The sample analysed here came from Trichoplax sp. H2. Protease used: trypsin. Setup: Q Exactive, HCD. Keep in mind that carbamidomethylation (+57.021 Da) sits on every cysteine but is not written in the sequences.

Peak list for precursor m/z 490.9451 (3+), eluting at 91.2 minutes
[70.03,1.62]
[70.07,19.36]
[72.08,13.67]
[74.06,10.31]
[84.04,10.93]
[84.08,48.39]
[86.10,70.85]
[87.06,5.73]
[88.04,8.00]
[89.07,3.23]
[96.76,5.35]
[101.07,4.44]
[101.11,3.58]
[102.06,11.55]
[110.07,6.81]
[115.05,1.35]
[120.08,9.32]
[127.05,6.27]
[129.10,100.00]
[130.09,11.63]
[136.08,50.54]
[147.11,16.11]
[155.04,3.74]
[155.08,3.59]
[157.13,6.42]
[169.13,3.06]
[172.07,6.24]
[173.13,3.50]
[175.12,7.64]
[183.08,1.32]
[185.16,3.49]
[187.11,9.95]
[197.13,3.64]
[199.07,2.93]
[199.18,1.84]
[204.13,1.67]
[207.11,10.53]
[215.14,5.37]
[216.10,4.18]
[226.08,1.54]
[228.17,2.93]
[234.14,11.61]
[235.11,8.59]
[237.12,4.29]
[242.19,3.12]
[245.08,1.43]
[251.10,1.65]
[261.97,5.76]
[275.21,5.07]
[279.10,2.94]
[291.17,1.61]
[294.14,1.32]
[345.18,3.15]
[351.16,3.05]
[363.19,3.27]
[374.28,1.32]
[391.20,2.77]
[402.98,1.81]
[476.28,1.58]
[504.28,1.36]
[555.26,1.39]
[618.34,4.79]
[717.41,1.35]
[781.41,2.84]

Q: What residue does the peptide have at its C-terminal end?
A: Lysine, K.

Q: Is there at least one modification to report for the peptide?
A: No, none to report.

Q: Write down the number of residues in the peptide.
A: Length: 12 residues.

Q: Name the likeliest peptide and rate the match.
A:
  LKYALTYDEVKK - 99%

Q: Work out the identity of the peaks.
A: 147.11: y(1)+, 74.06: y(1)++, 275.21: y(2)+, 374.28: y(3)+, 618.34: y(5)+, 781.41: y(6)+, 391.20: y(6)++, 242.19: b(2)+, 129.10: y(1)-H2O+, 130.09: y(1)-NH3+, 72.08: imm V, 84.04: imm E-H2O, 84.08: imm K-NH3, 86.10: imm L/I, 88.04: imm D, 101.11: imm K, 102.06: imm E, 136.08: imm Y

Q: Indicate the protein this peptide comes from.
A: 40S ribosomal protein S4 (TRIADDRAFT_37748, B3RYD1, Trichoplax adhaerens), residues 52 to 63.

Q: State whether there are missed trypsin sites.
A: Yes: after K2 and K11 (2 in all).

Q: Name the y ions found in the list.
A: y1, y2, y3, y5 and y6.

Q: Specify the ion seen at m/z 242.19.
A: The peak at m/z 242.19 is assigned to b(2)+, which represents the first 2 residues (LK), charge 1+.